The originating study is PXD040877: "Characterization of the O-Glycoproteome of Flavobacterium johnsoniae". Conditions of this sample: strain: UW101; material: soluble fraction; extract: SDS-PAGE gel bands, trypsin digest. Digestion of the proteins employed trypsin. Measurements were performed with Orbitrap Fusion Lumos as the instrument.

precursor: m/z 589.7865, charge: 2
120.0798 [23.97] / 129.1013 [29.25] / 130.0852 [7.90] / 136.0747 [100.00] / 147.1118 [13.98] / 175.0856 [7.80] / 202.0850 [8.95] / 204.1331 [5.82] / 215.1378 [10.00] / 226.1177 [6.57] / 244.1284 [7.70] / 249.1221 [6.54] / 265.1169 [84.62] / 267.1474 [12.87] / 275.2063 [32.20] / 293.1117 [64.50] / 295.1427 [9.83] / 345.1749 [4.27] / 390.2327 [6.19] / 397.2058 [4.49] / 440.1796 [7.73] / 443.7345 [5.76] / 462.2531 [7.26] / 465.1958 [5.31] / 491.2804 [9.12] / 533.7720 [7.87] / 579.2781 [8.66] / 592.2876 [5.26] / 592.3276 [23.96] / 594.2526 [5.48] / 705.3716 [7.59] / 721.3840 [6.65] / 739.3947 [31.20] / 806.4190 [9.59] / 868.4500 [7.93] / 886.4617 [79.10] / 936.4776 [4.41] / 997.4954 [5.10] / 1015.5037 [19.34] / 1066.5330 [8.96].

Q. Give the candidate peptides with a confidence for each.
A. YEFFTTDKK
Match confidence: 99%

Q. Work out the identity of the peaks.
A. 120.0798: immonium F | 129.1013: y1-H2O | 130.0852: y1-NH3 | 136.0747: immonium Y | 147.1118: y1 | 244.1284: DK internal | 249.1221: FT internal | 265.1169: a2 | 267.1474: FF-CO internal | 275.2063: y2 | 293.1117: b2 | 295.1427: FF internal | 345.1749: TDK internal | 390.2327: y3 | 440.1796: b3 | 443.7345: y7^2+ | 465.1958: FTTD internal | 491.2804: y4 | 592.3276: y5 | 721.3840: y6-H2O | 739.3947: y6 | 868.4500: y7-H2O | 886.4617: y7 | 997.4954: y8-H2O | 1015.5037: y8

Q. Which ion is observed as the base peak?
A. You are looking at immonium Y at m/z 136.0747, which corresponds to the immonium ion of tyrosine.

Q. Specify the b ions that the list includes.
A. b2 and b3.

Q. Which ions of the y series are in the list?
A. y1, y2, y3, y4, y5, y6, y7 and y8.